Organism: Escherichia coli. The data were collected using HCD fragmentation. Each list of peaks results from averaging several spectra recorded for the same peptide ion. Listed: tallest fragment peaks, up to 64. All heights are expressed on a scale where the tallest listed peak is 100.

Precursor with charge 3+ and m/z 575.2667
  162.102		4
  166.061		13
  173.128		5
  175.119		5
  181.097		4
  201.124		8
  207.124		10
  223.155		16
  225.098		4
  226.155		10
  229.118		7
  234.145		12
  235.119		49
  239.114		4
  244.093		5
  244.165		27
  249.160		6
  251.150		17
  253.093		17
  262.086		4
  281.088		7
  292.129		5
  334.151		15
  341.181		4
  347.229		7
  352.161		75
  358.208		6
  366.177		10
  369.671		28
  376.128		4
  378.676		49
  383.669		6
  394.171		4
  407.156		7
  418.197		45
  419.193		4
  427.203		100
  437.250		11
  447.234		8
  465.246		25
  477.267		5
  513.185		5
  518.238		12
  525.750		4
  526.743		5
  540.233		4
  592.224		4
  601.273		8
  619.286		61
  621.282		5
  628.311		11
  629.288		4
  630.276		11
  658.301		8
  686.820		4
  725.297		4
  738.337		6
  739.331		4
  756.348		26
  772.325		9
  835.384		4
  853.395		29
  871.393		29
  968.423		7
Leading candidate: VDHIYQDPHTC[Carbamidomethyl]NPK, probability 0.99
Modifications: carbamidomethylation on C11
Chemical formula: C74H110N22O24S
Source protein: GDP-mannose 4,6-dehydratase (gmd, P0AC88)
Order not fixed by the main ion series: V1-H3, Q6-D7, P8-H9, P13-K14
Ions assigned: [(427.203, "y7(2+)"), (352.161, "b3"), (619.286, "y5"), (235.119, "internal PH"), (418.197, "y7-H2O(2+)"), (853.395, "y7"), (871.393, "b7"), (244.165, "y2"), (465.246, "b4"), (251.150, "internal HI"), (253.093, "internal DH"), (223.155, "internal HI-CO"), (334.151, "b3-H2O"), (518.238, "y4"), (630.276, "y10(2+)"), (437.250, "a4"), (628.311, "b5"), (226.155, "y2-H2O"), (207.124, "internal PH-CO"), (366.177, "internal DHI"), (447.234, "b4-H2O"), (601.273, "y5-H2O"), (407.156, "internal YQD"), (358.208, "y3"), (513.185, "internal HTC[Carbamidomethyl]N"), (292.129, "internal YQ"), (244.093, "internal QD"), (686.820, "y11(2+)"), (262.086, "internal TC[Carbamidomethyl]"), (540.233, "y9-NH3(2+)"), (835.384, "y7-H2O"), (341.181, "y3-NH3"), (225.098, "internal DH-CO"), (239.114, "internal HT"), (376.128, "internal TC[Carbamidomethyl]N")]